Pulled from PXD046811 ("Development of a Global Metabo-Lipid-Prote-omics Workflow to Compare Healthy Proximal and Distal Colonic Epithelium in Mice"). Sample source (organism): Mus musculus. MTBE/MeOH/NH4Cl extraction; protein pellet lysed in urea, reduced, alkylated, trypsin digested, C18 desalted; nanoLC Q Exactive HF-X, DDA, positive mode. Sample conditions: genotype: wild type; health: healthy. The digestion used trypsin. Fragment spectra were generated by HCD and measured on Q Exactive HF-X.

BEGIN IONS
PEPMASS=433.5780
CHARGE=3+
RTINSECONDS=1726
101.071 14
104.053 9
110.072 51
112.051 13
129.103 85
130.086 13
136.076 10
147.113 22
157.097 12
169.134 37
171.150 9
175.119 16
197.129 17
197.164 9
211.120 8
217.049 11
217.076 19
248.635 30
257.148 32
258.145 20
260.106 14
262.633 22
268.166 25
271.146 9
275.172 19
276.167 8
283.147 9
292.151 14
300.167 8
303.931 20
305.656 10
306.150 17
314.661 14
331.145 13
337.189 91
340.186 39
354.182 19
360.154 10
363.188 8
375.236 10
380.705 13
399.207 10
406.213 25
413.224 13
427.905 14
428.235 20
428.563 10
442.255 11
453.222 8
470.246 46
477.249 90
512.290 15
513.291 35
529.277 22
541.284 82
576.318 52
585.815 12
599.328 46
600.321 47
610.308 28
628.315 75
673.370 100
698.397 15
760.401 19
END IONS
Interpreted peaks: y(1) (175.12), y(2) (276.17), y(3) (375.24), y(4) (512.29), y(5) (599.33), y(5) 2+ (300.17), y(6) (698.40), y(10) 2+ (529.28), y(11) 2+ (585.82), y(9)-NH3 2+ (477.25), precursor-NH3 3+ (427.91), imm(H) (110.07)
Call: KLSSNAVSHVTR, near certain
PTMs: none
Bond coverage: 8 of 11
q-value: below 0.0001
Protein: ATP-dependent RNA helicase DDX50 (Ddx50, Q99MJ9)
Location: 608-619
Species: Mus musculus
Order taken from the database: S3-A6
Probable second peptide in the scan: ARGQGASPVAMQK [z=3] - y(1) (147.11), y(2) (275.17), y(3) (406.21), b(4) (413.22), b(5) (470.25), b(6) (541.28), y(5) (576.32), b(7) (628.32), y(6) (673.37), y(7) (760.40)